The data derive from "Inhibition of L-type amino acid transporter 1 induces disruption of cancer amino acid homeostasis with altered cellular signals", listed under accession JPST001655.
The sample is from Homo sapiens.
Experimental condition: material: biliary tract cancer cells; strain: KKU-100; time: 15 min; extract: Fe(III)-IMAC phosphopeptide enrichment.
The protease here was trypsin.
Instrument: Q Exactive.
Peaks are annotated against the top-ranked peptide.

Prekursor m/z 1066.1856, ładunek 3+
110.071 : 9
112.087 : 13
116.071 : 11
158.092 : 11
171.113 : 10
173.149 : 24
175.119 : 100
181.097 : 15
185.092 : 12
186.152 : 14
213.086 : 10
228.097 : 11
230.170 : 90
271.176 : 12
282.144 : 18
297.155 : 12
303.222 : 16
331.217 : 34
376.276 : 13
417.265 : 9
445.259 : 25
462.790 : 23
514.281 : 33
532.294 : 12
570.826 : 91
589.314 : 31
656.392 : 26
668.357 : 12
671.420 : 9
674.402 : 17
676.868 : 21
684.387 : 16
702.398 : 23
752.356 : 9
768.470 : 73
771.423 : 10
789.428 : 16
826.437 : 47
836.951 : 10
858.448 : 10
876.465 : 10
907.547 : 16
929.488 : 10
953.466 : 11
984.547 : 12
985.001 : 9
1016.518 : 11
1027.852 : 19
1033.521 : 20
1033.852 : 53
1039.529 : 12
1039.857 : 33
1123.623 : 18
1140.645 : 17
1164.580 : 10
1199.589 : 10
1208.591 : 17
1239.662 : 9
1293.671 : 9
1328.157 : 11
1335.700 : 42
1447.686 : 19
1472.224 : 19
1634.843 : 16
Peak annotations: 112.09 -> R-NH3 immonium, 158.09 -> y1-NH3+, 171.11 -> int GI, 175.12 -> y1+, 185.09 -> int PD-CO, 213.09 -> int PD, 230.17 -> cleaved tag, 271.18 -> y2-NH3+, 297.16 -> int PAQ, 303.22 -> a1+, 331.22 -> b1+, 417.27 -> a2+, 445.26 -> b2+, 462.79 -> y8++, 514.28 -> b3-H2O+, 532.29 -> b3+, 570.83 -> y10++, 589.31 -> b4+, 668.36 -> y12-NH3++, 671.42 -> y6+, 674.40 -> a5+, 676.87 -> y12++, 684.39 -> b5-H2O+, 702.40 -> b5+, 768.47 -> y7+, 771.42 -> b6-H2O+, 789.43 -> b6+, 826.44 -> y15++, 858.45 -> b7-H2O+, 876.47 -> b7+, 907.55 -> y8-NH3+, 929.49 -> b8-H2O+, 985.00 -> y18++, 1016.52 -> b9-H3PO4+, 1033.52 -> parent-H3PO4+++, 1033.85 -> parent-H3PO4+++ iso1, 1123.62 -> y10-NH3+, 1140.65 -> y10+, 1335.70 -> y12-NH3+, 1447.69 -> b14-H3PO4+, 1634.84 -> y15-NH3+
Leading candidate: [TMT6plex]-TNSGISSAS[Phospho]GGSTEPTTPDSERPAQALLR (moderate, 80%); else [TMT6plex]-TNSGISS[Phospho]ASGGSTEPTTPDSERPAQALLR (very low, 5%); else [TMT6plex]-TNSGISSASGGS[Phospho]TEPTTPDSERPAQALLR (very low, 5%)
Source protein: Ral GTPase-activating protein subunit beta (RALGAPB, Q86X10)